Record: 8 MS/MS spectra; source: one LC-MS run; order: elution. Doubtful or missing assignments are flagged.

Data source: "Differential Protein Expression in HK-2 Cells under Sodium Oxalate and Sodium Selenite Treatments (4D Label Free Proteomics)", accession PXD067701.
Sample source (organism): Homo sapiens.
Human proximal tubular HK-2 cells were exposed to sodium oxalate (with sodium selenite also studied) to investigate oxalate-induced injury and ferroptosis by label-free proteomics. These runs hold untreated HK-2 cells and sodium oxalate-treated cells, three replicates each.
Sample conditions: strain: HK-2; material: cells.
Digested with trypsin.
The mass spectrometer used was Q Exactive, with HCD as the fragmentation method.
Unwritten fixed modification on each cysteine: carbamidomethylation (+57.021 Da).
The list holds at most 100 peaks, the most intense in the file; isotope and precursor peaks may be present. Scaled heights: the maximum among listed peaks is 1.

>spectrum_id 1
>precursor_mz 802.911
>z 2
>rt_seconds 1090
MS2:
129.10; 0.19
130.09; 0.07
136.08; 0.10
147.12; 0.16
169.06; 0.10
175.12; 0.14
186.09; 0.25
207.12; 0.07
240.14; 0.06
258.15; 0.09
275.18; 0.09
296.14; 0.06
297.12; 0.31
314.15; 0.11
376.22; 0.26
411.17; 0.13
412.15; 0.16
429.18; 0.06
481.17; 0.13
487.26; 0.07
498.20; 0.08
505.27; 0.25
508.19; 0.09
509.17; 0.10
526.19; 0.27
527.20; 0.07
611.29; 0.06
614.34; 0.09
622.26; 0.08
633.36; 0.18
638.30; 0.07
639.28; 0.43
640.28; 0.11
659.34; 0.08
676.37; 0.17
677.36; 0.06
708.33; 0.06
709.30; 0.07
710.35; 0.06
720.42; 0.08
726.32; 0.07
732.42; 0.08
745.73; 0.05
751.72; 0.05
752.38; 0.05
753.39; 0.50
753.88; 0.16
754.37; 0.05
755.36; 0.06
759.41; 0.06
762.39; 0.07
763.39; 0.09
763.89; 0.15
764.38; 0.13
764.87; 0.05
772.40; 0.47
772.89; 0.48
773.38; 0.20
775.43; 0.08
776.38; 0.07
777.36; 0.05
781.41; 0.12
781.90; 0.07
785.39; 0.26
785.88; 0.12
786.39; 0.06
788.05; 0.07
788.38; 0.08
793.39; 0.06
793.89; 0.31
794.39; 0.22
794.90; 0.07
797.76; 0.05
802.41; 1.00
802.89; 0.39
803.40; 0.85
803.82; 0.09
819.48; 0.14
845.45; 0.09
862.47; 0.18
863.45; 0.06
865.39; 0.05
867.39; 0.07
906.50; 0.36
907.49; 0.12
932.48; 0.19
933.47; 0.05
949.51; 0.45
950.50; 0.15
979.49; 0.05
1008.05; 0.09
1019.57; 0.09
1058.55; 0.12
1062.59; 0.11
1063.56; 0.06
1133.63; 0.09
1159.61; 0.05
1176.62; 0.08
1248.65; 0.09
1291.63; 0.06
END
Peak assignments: 147.12 (y(1)); 275.18 (y(2)); 376.22 (y(3)); 505.27 (y(4)); 676.37 (y(5)); 775.43 (y(6)); 862.47 (y(7)); 949.51 (y(8)); 1062.59 (y(9)); 1176.62 (y(10)); 1291.63 (y(11)); 710.35 (y(12)++); 186.09 (b(2)); 314.15 (b(3)); 429.18 (b(4)); 129.10 (y(1)-H2O); 130.09 (y(1)-NH3); 258.15 (y(2)-NH3); 487.26 (y(4)-H2O); 659.34 (y(5)-NH3); 845.45 (y(7)-NH3); 932.48 (y(8)-NH3); 1159.61 (y(10)-NH3); 169.06 (b(2)-NH3); 296.14 (b(3)-H2O); 297.12 (b(3)-NH3); 411.17 (b(4)-H2O); 412.15 (b(4)-NH3); 526.19 (b(5)-NH3); 638.30 (b(6)-H2O); 639.28 (b(6)-NH3); 726.32 (b(7)-NH3); 793.89 (precursor-H2O++); 527.20 (b(5)-NH3 iso1); 640.28 (b(6)-NH3 iso1); 794.39 (precursor-H2O++ iso1); 794.90 (precursor-H2O++ iso2)
Peptide: QGQDNLSSVK[Carbamyl]ETQK
P(correct): 90%
Calculated monoisotopic mass: 1603.7802 Da
Explained intensity: 38%

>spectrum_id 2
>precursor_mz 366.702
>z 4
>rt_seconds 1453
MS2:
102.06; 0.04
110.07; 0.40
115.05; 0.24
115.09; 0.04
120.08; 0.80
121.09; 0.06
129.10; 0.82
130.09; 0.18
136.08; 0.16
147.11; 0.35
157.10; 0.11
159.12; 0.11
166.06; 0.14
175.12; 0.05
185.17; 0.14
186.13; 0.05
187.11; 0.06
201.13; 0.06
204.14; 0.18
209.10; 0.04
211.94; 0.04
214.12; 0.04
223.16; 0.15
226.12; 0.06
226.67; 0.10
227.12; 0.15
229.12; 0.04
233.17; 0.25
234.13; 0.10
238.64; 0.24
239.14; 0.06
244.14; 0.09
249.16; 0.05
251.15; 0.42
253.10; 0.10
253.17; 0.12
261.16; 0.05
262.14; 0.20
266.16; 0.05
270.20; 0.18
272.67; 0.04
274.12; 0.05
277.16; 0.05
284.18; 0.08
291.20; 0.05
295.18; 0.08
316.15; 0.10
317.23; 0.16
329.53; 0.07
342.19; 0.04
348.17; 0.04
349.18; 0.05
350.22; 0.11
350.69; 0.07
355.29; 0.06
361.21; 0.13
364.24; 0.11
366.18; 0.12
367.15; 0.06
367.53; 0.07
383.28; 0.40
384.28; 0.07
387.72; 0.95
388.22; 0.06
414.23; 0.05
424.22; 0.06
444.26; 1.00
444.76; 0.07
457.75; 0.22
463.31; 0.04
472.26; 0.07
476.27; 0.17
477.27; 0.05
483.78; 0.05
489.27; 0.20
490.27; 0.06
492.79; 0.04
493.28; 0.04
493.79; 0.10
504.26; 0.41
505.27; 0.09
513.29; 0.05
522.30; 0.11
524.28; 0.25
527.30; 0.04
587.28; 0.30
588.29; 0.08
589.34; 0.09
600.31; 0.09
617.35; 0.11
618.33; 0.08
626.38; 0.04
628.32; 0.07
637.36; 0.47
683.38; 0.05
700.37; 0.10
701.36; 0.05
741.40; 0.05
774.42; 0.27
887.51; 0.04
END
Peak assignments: 147.11 (y(1)); 284.18 (y(2)); 472.26 (y(4)); 587.28 (y(5)); 700.37 (y(6)); 350.69 (y(6)++); 234.13 (y(6)+++); 424.22 (y(7)++); 504.26 (b(4)); 617.35 (b(5)); 129.10 (y(1)-H2O); 130.09 (y(1)-NH3); 266.16 (y(2)-H2O); 227.12 (b(2)-NH3); 476.27 (a(4)); 489.27 (internal LFLD); 110.07 (immonium H); 120.08 (immonium F); 136.08 (immonium Y); 121.09 (immonium F iso1); 477.27 (a(4) iso1); 490.27 (internal LFLD iso1); 505.27 (b(4) iso1); 588.29 (y(5) iso1)
Peptide: SRPYLFLDSTHK
P(correct): 99%
Calculated monoisotopic mass: 1462.7569 Da
Explained intensity: 34%

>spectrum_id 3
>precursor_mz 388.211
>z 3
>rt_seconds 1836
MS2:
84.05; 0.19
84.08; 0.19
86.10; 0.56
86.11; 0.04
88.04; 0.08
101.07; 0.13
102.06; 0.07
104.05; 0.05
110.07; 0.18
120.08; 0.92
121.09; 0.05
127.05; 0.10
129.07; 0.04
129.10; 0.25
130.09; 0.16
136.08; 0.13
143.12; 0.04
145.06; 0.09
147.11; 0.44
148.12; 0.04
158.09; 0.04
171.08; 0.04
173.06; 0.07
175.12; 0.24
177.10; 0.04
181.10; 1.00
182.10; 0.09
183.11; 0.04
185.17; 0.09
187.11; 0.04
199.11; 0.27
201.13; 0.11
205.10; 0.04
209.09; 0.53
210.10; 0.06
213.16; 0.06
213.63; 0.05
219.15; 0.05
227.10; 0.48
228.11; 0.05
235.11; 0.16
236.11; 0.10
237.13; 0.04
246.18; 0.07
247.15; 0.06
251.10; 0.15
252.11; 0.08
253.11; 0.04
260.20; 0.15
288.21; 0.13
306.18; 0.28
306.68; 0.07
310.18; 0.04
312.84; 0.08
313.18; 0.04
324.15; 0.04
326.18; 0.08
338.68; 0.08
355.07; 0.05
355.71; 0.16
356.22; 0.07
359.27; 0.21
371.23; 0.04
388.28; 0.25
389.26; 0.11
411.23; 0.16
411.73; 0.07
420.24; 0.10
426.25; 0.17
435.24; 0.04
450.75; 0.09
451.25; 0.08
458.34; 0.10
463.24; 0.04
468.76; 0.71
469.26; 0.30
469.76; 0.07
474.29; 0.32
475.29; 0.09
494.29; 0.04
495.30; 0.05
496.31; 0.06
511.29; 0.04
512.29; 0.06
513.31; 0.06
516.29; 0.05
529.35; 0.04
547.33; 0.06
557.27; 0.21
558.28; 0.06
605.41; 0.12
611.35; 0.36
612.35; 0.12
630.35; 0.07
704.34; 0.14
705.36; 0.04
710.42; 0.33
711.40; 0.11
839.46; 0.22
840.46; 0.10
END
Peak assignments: 175.12 (y(1)); 288.21 (y(2)); 474.29 (y(3)); 611.35 (y(4)); 306.18 (y(4)++); 710.42 (y(5)); 355.71 (y(5)++); 839.46 (y(6)); 420.24 (y(6)++); 468.76 (y(7)++); 312.84 (y(7)+++); 227.10 (b(2)); 158.09 (y(1)-NH3); 411.23 (y(6)-H2O++); 209.09 (b(2)-H2O); 102.06 (a(1)); 199.11 (a(2)); 326.18 (internal PEV); 84.05 (immonium E-H2O); 86.10 (immonium L/I); 110.07 (immonium H); 210.10 (b(2)-H2O iso1); 228.11 (b(2) iso1); 306.68 (y(4)++ iso1); 313.18 (y(7)+++ iso1); 356.22 (y(5)++ iso1); 411.73 (y(6)-H2O++ iso1); 469.26 (y(7)++ iso1); 469.76 (y(7)++ iso2); 475.29 (y(3) iso1); 612.35 (y(4) iso1); 840.46 (y(6) iso1)
Peptide: EPPEVHWLR
P(correct): 99%
Calculated monoisotopic mass: 1161.5931 Da
Explained intensity: 45%

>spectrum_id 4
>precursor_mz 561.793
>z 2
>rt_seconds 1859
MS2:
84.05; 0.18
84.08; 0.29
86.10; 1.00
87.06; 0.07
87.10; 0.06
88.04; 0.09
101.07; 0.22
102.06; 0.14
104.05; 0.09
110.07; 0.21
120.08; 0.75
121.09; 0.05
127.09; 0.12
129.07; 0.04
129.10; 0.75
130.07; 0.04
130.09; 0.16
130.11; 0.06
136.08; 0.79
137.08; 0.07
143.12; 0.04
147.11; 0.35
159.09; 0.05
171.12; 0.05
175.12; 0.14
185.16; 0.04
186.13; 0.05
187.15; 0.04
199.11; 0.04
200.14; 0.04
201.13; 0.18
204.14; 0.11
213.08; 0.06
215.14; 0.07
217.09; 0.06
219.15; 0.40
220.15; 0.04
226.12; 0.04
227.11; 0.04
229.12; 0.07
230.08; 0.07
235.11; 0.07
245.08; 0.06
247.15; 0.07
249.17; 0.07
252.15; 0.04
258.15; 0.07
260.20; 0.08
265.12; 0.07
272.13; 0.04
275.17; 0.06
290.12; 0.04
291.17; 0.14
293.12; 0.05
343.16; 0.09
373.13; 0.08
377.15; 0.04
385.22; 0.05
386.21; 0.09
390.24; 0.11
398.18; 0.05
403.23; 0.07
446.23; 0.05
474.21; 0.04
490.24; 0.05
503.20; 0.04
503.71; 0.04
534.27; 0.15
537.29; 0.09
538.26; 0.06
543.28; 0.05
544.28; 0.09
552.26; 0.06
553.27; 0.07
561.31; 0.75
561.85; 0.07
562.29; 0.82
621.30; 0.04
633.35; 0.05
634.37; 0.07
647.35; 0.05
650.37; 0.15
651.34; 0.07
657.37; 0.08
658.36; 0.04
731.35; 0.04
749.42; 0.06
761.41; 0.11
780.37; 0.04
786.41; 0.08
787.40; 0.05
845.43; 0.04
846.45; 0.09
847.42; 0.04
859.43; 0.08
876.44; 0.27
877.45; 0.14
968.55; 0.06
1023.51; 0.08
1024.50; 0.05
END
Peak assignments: 147.11 (y(1)); 275.17 (y(2)); 403.23 (y(3)); 534.27 (y(4)); 647.35 (y(5)); 761.41 (y(6)); 876.44 (y(7)); 1023.51 (y(8)); 129.10 (y(1)-H2O); 130.09 (y(1)-NH3); 386.21 (y(3)-NH3); 219.15 (a(2)); 553.27 (precursor-NH3++); 377.15 (internal FDN); 490.24 (internal FDNL); 84.05 (immonium Q-NH3); 84.08 (immonium K-NH3); 86.10 (immonium L/I); 87.06 (immonium N); 88.04 (immonium D); 101.07 (immonium Q); 104.05 (immonium M); 120.08 (immonium F); 87.10 (immonium L/I iso1); 121.09 (immonium F iso1); 130.11 (y(1)-H2O iso1)
Peptide: VFDNLMQQK
P(correct): 99%
Calculated monoisotopic mass: 1121.5539 Da
Explained intensity: 43%

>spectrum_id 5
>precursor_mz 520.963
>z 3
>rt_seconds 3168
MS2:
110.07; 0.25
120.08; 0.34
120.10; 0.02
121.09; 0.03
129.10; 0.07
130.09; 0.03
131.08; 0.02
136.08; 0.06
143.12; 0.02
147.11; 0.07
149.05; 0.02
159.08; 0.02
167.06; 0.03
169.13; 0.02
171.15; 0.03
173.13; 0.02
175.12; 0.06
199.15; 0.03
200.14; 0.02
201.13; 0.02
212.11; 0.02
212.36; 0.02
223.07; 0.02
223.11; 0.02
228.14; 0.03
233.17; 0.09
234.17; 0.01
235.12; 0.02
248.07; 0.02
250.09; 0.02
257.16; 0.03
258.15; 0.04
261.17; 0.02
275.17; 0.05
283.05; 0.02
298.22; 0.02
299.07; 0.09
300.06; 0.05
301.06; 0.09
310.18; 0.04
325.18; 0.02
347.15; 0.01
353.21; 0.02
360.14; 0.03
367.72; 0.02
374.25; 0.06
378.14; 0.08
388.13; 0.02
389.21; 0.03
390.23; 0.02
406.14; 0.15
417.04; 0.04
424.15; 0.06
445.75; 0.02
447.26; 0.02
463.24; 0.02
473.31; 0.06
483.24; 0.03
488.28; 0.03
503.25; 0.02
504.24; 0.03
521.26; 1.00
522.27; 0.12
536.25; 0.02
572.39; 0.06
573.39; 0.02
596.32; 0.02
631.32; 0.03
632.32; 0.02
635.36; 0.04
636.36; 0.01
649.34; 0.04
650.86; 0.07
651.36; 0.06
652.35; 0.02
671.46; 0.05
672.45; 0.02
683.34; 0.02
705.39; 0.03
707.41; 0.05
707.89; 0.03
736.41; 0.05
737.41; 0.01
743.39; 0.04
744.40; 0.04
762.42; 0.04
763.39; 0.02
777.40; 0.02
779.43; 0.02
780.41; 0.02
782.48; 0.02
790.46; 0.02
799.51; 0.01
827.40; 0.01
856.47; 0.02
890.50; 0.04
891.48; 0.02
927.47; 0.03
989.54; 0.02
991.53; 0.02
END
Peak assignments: 147.11 (y(1)); 310.18 (y(2)); 705.39 (y(6)); 353.21 (y(6)++); 650.86 (y(11)++); 707.41 (y(12)++); 261.17 (b(2)); 743.39 (b(6)); 856.47 (b(7)); 707.89 (b(12)++); 129.10 (y(1)-H2O); 130.09 (y(1)-NH3); 233.17 (a(2)); 120.08 (immonium F); 136.08 (immonium Y); 121.09 (immonium F iso1); 234.17 (a(2) iso1); 651.36 (y(11)++ iso1)
Peptide: FLNRPDLPNLAYK
P(correct): 80%
Other contenders: none of these, probability 20%

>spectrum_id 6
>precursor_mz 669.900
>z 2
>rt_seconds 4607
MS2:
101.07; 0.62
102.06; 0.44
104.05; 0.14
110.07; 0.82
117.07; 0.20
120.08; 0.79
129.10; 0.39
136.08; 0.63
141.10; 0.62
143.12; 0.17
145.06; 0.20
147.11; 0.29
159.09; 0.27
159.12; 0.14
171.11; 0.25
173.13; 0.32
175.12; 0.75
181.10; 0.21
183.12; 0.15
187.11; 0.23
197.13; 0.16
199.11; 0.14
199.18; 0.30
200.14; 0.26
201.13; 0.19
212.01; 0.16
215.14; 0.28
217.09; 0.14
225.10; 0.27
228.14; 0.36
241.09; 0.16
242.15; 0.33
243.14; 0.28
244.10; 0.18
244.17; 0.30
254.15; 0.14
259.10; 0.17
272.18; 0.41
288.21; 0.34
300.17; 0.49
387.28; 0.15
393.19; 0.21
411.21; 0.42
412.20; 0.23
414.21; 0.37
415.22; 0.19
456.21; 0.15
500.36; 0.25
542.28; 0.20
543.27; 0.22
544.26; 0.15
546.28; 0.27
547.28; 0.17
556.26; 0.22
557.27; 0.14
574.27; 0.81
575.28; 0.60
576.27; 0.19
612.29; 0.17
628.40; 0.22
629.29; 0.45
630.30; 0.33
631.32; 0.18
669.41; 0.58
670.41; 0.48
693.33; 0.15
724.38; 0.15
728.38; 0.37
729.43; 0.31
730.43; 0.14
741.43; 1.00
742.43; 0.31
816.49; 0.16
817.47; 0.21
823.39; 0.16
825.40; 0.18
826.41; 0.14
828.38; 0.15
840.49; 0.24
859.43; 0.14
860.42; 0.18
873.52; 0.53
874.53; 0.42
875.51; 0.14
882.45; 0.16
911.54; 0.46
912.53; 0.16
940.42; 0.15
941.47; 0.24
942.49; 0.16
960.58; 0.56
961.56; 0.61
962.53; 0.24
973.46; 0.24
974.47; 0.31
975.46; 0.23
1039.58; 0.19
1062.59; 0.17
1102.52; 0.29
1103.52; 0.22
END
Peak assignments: 175.12 (y(1)); 288.21 (y(2)); 741.43 (y(6)); 840.49 (y(7)); 911.54 (y(8)); 1039.58 (y(9)); 187.11 (b(2)); 159.12 (a(2)); 101.07 (immonium Q); 102.06 (immonium E)
Peptide: SVLQAVPLNELR
P(correct): 85%
Other contenders: none of these, probability 15%
Calculated monoisotopic mass: 1337.7667 Da
Explained intensity: 15%

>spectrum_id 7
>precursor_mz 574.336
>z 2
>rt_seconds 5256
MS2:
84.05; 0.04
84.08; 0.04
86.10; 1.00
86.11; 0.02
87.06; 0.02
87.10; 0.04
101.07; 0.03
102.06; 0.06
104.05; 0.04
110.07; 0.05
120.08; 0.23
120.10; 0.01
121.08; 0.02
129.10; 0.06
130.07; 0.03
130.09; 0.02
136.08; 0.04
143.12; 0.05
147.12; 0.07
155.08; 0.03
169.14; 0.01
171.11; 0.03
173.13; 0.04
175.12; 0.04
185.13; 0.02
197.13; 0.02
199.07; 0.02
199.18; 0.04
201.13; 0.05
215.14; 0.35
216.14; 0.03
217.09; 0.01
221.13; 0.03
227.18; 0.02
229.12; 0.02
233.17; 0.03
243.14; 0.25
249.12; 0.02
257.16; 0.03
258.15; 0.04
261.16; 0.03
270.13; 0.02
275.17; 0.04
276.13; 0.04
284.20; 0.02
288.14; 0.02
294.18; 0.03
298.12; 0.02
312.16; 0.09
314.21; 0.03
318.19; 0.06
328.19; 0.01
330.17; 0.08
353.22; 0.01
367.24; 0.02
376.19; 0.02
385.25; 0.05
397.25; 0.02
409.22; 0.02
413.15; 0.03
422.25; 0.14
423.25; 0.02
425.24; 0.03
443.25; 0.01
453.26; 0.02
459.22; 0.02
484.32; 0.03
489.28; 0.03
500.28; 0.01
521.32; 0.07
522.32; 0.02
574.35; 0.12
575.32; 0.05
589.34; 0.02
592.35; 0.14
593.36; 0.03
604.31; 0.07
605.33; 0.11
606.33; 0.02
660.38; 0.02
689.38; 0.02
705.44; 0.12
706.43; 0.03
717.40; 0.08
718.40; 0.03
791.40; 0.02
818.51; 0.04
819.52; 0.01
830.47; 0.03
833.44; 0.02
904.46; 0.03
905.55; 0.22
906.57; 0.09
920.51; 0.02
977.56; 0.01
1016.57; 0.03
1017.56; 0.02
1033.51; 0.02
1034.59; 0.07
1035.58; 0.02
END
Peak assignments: 175.12 (y(1)); 489.28 (y(5)); 604.31 (y(6)); 717.40 (y(7)); 830.47 (y(8)); 977.56 (y(9)); 171.11 (b(2)); 318.19 (b(3)); 143.12 (a(2)); 86.10 (immonium L/I); 120.08 (immonium F); 87.10 (immonium L/I iso1); 121.08 (immonium F iso1); 718.40 (y(7) iso1)
Peptide: GIFLIDGVTGR
P(correct): 75%
Other contenders: none of these, probability 25%

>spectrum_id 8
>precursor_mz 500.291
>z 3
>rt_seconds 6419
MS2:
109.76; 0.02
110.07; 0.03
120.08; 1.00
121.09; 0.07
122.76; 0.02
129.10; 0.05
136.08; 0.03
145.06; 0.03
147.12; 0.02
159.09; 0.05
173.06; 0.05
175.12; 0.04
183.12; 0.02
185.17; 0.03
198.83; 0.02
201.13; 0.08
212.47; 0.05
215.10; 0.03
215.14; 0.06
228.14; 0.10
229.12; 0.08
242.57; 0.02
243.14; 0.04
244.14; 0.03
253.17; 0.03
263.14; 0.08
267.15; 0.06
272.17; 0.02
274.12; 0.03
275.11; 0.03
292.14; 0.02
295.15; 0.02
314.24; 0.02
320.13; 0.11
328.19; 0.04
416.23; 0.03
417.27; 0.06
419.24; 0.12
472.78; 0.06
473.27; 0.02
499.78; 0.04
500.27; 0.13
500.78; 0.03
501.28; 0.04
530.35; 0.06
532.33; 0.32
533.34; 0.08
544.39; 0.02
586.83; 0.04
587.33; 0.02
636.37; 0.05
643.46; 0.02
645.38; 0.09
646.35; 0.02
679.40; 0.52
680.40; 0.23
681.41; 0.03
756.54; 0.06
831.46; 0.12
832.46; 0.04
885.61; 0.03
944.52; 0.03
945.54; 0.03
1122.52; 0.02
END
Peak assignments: 175.12 (y(1)); 530.35 (y(5)); 645.38 (y(6)); 831.46 (y(7)); 416.23 (y(7)++); 472.78 (y(8)++); 586.83 (y(10)++); 636.37 (y(11)++); 228.14 (b(3)); 159.09 (immonium W); 832.46 (y(7) iso1)
Peptide: GGLVDLLWDGGLKR
P(correct): 90%
Calculated monoisotopic mass: 1497.8304 Da
Explained intensity: 14%